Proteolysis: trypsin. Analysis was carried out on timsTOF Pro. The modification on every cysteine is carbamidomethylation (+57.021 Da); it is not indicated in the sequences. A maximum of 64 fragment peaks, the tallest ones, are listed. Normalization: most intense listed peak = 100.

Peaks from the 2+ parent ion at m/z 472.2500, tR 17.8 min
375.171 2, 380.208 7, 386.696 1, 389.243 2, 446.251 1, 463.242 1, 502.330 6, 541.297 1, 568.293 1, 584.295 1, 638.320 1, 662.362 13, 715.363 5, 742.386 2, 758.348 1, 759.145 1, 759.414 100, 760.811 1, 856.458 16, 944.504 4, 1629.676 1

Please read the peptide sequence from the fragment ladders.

The precursor m/z of 472.2500 at charge 2+ translates to a neutral mass of 942.485 Da.

Start at 19.018 (water plus a proton) and follow the y series from the C-terminus:
y? 389.243: +370.225 = residues left unassigned
y? 502.330: +113.087 = L/I
y? 662.362: +160.032 = C(+57.02)
y? 759.414: +97.052 = P
y? 856.458: +97.044 = P
What is left from the last y ion to MH+: 87.03 = S

Putting the steps together: SPPCL{370.225}. This is not a full sequence. L is written for L/I.

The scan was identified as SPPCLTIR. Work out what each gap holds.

TIR weighs 370.233, for the gap of 370.225.
Its calculated mass is 942.496 Da, and the precursor gives 942.485.

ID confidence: very high, 99%
Identified fragments: y6^2 380.21, y3 389.24, precursor-H2O^2 463.24, y4 502.33, y5 662.36, y6-NH3 742.39, y6 759.41, y7 856.46